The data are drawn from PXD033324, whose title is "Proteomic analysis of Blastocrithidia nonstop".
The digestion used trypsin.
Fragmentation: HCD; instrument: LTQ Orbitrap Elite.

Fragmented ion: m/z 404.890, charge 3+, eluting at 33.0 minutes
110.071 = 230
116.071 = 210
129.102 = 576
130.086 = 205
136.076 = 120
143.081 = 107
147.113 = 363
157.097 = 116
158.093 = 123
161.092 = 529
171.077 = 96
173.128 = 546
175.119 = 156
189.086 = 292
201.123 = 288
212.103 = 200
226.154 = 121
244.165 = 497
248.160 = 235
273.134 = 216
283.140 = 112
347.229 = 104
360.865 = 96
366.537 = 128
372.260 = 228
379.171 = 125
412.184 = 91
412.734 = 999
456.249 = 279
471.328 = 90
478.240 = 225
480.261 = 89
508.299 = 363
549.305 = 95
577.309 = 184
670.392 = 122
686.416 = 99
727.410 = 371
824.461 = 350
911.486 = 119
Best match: TSLSPGSHVVTK (confident)
Theoretical neutral mass: 1211.6510 Da
Cleavages seen: 8 of 11
Observed mass: 1211.648 Da
Order taken from the database: T1-S2, S7-V9
Peaks accounted for: y_8^2 = 412.734; y_1-H2O = 129.102; internal-SL-CO = 173.128; a_2 = 161.092; y_7 = 727.410; y_1 = 147.113; y_8 = 824.461; b_2 = 189.086; internal-SL = 201.123; y_9^2 = 456.249; y_2 = 248.160; H immonium = 110.071; internal-PGSHV = 478.240; y_2-NH3^2 = 116.071; y_1-NH3 = 130.086; internal-PGSHVV = 577.309; internal-PGSH = 379.171; y_6 = 670.392; y_9 = 911.486; y_3 = 347.229; b_2-H2O = 171.077